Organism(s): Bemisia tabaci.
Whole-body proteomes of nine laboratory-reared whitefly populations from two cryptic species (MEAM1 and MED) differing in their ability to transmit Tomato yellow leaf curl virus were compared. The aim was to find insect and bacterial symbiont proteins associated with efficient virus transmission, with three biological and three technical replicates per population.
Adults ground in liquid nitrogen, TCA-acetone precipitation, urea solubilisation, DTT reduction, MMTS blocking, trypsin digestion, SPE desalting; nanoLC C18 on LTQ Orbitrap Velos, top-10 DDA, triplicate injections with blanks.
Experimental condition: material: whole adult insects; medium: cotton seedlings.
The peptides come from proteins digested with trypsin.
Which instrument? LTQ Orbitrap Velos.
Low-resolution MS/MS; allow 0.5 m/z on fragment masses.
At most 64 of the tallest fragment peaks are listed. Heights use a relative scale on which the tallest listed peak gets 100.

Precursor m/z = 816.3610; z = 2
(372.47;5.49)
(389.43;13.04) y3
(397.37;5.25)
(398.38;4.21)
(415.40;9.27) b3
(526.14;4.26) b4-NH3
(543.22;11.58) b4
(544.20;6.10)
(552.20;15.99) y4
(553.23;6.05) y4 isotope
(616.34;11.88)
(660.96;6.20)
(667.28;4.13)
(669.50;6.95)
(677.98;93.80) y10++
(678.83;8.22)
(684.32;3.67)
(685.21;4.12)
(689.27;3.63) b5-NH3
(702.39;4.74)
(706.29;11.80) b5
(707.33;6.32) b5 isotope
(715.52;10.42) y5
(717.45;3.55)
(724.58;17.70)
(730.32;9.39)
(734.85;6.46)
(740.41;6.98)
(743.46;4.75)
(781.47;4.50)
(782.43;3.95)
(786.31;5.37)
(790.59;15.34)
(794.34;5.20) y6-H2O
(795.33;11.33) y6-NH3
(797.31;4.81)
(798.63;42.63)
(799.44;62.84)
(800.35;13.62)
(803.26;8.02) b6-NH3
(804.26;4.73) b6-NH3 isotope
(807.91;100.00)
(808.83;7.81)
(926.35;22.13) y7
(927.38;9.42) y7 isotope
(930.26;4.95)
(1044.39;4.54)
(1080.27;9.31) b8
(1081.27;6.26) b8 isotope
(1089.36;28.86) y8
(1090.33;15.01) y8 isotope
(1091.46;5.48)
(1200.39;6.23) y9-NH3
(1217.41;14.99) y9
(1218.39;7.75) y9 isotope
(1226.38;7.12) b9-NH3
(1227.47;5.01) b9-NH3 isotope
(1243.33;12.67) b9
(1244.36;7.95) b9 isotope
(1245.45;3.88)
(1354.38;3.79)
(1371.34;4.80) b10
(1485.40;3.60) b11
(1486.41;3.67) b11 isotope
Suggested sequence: YNHQYNPYYQNK
Posterior probability: 90%
Also possible: nothing close
Mods: none; Calculated monoisotopic mass: 1630.7165 Da; Precursor error: -5.5 ppm; Backbone bonds with an ion: 9 of 11; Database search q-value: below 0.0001; Protein match: Vitellogenin (BEMITA_LOCUS6365, A0A9P0F443); Location: 1960-1971; Organism: Bemisia tabaci; Residues whose order the peaks leave open: Y1-N2, N6-P7